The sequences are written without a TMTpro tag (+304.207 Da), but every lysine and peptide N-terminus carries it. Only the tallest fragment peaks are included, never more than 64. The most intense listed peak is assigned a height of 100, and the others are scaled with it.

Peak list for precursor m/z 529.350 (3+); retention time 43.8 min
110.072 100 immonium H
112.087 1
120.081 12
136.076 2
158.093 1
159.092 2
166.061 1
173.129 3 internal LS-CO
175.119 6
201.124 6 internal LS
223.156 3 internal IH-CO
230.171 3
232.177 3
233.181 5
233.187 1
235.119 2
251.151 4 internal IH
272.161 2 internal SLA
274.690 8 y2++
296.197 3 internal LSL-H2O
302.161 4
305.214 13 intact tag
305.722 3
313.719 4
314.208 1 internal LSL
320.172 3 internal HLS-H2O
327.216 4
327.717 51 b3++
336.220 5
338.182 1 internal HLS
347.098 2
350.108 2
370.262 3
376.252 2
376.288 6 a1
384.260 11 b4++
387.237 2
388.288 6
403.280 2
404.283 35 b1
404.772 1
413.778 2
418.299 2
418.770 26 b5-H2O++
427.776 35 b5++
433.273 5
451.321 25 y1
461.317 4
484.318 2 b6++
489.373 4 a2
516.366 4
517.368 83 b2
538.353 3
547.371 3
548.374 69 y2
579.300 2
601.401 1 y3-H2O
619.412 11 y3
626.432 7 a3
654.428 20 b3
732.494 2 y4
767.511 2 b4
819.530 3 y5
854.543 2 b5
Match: VIHLSLAPK
Confidence in the match: high, 99%
Not ruled out: none in contention
Monoisotopic mass: 1585.0212 Da; Intensity explained: 84%; Backbone bonds with an ion: 8 of 8; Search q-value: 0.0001; Taxon: Mus musculus; Measured neutral mass: 1585.028 Da

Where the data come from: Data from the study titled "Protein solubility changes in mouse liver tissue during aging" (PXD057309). Sample origin: Mus musculus. Experimental condition: run type: fraction series; material: liver; fraction: 15. enzyme=trypsin. Recorded with HCD fragmentation (instrument: Orbitrap Exploris 480).